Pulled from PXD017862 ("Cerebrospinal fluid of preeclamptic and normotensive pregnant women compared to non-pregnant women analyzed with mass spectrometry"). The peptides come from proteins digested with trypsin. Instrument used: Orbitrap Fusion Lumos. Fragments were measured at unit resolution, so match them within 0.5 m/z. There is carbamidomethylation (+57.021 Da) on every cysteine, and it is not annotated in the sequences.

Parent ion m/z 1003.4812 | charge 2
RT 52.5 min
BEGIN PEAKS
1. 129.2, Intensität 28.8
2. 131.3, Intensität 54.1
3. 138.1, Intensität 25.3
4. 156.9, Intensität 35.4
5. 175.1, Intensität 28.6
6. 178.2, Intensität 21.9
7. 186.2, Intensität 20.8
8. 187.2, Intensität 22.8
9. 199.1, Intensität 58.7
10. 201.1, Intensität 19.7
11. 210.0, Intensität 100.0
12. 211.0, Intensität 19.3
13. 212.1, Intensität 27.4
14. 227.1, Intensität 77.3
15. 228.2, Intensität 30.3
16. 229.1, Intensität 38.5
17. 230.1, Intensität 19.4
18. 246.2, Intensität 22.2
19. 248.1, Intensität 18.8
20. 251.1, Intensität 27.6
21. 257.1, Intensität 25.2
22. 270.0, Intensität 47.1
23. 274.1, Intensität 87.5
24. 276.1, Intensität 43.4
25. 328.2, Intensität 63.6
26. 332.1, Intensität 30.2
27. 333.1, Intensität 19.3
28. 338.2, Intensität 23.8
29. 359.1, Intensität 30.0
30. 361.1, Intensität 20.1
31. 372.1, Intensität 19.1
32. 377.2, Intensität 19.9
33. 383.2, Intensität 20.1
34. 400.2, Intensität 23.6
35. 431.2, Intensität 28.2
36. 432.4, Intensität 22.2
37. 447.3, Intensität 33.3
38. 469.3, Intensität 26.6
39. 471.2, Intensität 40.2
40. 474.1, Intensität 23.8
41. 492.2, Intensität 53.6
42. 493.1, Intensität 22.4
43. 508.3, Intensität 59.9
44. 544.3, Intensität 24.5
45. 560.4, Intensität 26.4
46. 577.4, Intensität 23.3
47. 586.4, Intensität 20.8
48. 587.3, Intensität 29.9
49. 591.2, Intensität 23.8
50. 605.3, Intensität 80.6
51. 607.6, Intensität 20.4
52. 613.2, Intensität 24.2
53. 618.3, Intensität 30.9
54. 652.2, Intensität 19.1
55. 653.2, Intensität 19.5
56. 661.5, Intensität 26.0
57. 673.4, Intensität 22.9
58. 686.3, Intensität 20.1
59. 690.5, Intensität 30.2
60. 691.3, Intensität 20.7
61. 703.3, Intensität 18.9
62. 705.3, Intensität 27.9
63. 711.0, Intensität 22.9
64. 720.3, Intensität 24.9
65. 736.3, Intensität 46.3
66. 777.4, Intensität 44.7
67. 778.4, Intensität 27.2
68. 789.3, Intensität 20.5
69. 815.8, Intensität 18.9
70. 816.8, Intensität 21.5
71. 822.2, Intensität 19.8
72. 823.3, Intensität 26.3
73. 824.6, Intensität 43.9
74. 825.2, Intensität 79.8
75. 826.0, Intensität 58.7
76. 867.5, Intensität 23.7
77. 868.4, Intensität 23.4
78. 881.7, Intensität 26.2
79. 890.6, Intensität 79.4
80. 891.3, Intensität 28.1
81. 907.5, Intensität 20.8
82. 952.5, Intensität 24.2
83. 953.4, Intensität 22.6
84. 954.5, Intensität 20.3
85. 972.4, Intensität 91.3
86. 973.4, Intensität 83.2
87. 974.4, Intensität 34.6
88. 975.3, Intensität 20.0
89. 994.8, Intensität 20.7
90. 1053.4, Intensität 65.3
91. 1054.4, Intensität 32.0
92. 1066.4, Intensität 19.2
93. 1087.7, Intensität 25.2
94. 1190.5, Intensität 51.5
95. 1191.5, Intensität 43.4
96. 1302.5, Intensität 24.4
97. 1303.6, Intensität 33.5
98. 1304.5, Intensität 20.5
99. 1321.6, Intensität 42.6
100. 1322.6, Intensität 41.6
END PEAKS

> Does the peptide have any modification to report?
No, none.

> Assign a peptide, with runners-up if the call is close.
* IIMPMVMHTEAEDVSFR (99%)

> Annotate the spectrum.
175.1 = y1; 199.1 = a2; 227.1 = b2; 508.3 = y4; 586.4 = b5; 711.0 = y12++; 823.3 = y7; 890.6 = y15++; 952.5 = y8; 1053.4 = y9; 1190.5 = y10; 1191.5 = y10 isotope; 1321.6 = y11; 1322.6 = y11 isotope

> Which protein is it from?
Neurexin-3 (NRXN3, Q9Y4C0), residues 696 to 712.